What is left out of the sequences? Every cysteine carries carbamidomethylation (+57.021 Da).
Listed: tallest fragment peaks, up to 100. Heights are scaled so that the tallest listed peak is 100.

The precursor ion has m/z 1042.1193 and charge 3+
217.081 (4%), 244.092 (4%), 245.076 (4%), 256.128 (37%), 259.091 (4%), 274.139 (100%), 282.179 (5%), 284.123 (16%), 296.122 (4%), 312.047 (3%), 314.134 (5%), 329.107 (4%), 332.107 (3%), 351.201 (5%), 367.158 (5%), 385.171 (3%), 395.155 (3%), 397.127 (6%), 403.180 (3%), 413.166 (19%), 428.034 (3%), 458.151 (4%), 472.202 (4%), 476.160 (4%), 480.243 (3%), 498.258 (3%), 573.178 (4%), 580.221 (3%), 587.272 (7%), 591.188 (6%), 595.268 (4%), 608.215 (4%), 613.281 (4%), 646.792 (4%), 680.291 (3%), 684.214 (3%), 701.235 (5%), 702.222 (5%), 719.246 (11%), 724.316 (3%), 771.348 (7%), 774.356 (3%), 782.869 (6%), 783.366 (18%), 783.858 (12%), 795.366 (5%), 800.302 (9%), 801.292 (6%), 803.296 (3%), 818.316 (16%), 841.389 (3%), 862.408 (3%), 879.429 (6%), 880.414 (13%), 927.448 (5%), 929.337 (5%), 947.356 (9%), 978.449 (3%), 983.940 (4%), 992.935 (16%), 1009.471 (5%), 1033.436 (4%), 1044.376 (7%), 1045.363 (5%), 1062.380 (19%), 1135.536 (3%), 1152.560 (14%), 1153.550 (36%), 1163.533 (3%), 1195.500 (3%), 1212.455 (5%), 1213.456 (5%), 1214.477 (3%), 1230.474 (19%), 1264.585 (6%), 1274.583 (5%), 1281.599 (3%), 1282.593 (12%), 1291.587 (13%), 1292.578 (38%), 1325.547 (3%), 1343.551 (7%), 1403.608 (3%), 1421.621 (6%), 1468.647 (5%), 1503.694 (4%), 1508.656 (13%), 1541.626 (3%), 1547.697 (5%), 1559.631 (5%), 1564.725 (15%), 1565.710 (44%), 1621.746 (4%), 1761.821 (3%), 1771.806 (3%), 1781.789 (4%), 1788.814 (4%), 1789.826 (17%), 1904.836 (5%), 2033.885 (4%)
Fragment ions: 274.14 = y3; 403.18 = y4; 587.27 = y6; 771.35 = y8; 927.45 = y9; 1153.55 = y11; 1282.59 = y12; 1468.65 = y14; 1565.71 = y15; 783.37 = y15(2+); 1781.79 = y17; 476.16 = b5; 591.19 = b6; 719.25 = b7; 818.32 = b8; 947.36 = b9; 1062.38 = b10; 1230.47 = b12; 1343.55 = b13; 1559.63 = b15; 256.13 = y3-H2O; 385.17 = y4-H2O; 472.20 = y5-H2O; 1135.54 = y11-H2O; 1264.59 = y12-H2O; 1547.70 = y15-H2O; 774.36 = y15-H2O(2+); 329.11 = b4-H2O; 458.15 = b5-H2O; 573.18 = b6-H2O; 701.24 = b7-H2O; 702.22 = b7-NH3; 800.30 = b8-H2O; 801.29 = b8-NH3; 929.34 = b9-H2O; 1044.38 = b10-H2O; 1045.36 = b10-NH3; 1212.46 = b12-H2O; 1213.46 = b12-NH3; 1325.55 = b13-H2O; 1541.63 = b15-H2O; 217.08 = internal SE; 244.09 = internal DQ; 245.08 = internal ED; 259.09 = internal EE; 282.18 = internal PAL; 284.12 = internal DPA; 296.12 = internal SEP-H2O; 314.13 = internal SEP; 332.11 = internal SED; 413.17 = internal EDPA; 498.26 = internal PALSE; 595.27 = internal PSPSEP
Leading candidate: DGSSEDQVEDPALSEPGEEPQ(+0.98)RPSPSEPGT - 95%
Molecular formula: C127H194N34O58; Error: +2.7 ppm; Explained intensity: 64%; Backbone bonds with an ion: 17 of 29; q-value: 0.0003; Precursor neutral mass: 3123.336 Da

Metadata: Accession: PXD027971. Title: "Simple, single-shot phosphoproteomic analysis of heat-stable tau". Species listed for the study: Macaca mulatta and Rattus norvegicus. The study develops an antibody-free, single-shot LC-MS/MS method to profile phosphorylation across the whole heat-stable tau protein, first in young versus aged rat frontal cortex and then in rhesus macaque prefrontal cortex. Macaques of different ages, young (<18 years) and aged (>18 years), including an aged animal with known low tau phosphorylation, were analysed. Each sample was run as total lysate and after TiO2 phosphopeptide enrichment, using either DTT or TCEP reduction. Heat-stable (boiled, high salt, beta-mercaptoethanol) brain lysate; DTT or TCEP reduction, iodoacetamide alkylation, trypsin digestion, C18 desalting; total or TiO2-enriched phosphopeptides; nanoAcquity C18 140 min gradient, Q Exactive Plus, top-20 DDA HCD. Experimental condition: material: dorsolateral prefrontal cortex; time: 15.5 years of age; age group: young; extract: heat-stable fraction, TiO2 phosphopeptide enrichment. Cleaved with trypsin.